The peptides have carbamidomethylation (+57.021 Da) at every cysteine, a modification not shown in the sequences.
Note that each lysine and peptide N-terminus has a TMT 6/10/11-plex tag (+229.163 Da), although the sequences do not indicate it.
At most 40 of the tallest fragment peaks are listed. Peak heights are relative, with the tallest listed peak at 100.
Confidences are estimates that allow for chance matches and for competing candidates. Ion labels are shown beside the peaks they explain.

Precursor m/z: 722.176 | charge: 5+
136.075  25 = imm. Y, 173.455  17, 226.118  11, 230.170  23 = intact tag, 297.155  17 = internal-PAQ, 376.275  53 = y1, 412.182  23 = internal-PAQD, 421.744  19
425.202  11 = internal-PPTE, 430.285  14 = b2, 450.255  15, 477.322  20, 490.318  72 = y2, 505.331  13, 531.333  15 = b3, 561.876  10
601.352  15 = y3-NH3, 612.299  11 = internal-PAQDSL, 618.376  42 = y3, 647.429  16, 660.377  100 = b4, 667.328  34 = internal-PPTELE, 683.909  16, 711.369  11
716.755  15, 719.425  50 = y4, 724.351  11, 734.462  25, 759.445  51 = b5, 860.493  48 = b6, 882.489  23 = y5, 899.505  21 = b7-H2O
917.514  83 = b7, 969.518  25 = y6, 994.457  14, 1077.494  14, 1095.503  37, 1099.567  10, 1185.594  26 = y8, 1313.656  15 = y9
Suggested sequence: SLTEVTGPPTELEPAQDSLVQSESYTQNK (99%)
Modified residues: only the fixed ones
Chemical formula: C150[13C]8H254N36[15N]2O57
Monoisotopic mass: 3605.8354 Da
Share of listed intensity explained: 74%
Bond coverage: 14 of 28
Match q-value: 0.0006
Order not shown by the fragments: S1-L2, P8-V20, S22-E23
Probable co-eluting peptide: LYEDDETPGALSGLTK (3+, m/z 723.06): 477.322 y2, 647.429 y4, 734.462 y5, 994.457 b6, 1095.503 b7

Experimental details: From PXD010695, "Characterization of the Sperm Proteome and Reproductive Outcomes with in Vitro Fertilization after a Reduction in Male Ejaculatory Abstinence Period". The sample analysed here came from Homo sapiens. Sample conditions: material: sperm from semen; clinical group: normal. Enzyme: trypsin. Instrument and fragmentation method: Orbitrap Fusion, HCD.